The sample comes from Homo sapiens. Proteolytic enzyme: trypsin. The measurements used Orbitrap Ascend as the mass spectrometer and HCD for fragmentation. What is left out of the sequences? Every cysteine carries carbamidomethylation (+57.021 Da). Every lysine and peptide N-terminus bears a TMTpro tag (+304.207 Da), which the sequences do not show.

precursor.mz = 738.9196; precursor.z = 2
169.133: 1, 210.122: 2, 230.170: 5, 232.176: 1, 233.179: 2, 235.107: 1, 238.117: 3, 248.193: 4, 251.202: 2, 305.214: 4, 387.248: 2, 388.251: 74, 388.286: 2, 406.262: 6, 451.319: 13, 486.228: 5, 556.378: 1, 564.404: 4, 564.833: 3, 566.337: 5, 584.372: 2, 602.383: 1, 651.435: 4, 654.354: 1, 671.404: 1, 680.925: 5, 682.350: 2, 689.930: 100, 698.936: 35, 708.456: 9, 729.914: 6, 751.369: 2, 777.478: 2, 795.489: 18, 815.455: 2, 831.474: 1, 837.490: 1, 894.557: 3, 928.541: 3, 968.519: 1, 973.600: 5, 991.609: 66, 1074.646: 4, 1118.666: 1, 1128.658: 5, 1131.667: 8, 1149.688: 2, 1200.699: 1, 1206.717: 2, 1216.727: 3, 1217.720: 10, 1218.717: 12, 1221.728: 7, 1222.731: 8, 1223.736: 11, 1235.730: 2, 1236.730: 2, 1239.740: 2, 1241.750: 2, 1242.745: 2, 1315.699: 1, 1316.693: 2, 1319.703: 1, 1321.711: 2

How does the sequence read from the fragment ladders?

The precursor is at m/z 738.9196, its charge is 2+, and its neutral mass is 1475.825 Da.

y series, C-terminal end first, starting from the mass of water plus a proton (19.018):
y1 451.319: +432.301 = K(+304.21)
y2 564.404: +113.085 = L/I
y3 651.435: +87.031 = S
y4 708.456: +57.021 = G
y5 795.489: +87.033 = S
y6 894.557: +99.068 = V
y7 991.609: +97.052 = P
From the last y ion to the whole peptide (MH+): 485.22 = T(+79.97) with the terminal +304.21

Start at 1.007 (a proton) and follow the b series from the N-terminus:
b1 486.228: +485.221 = T(+79.97) with the terminal +304.21
b3 682.350: +196.122 = a gap that fits P + V (order open)

Peptide matched to the spectrum: T[Phospho]PVSGSLK, computed mass 1475.825 Da. The steps do not tell L from I, so the letters chosen there are not shown by the ladders.

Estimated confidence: almost certain
Peaks accounted for:
ion	m/z
whole tag	305.21
y_1	451.32
b_1	486.23
y_2	564.40
b_3-H3PO4	584.37
y_3	651.44
a_3	654.35
b_4-H3PO4	671.40
b_3	682.35
prec-H3PO4²⁺	689.93
y_4	708.46
prec-H2O²⁺	729.91
b_4-H2O	751.37
y_5-H2O	777.48
y_5	795.49
b_6-H3PO4	815.46
y_6	894.56
b_7-H3PO4	928.54
y_7-H2O	973.60
y_7	991.61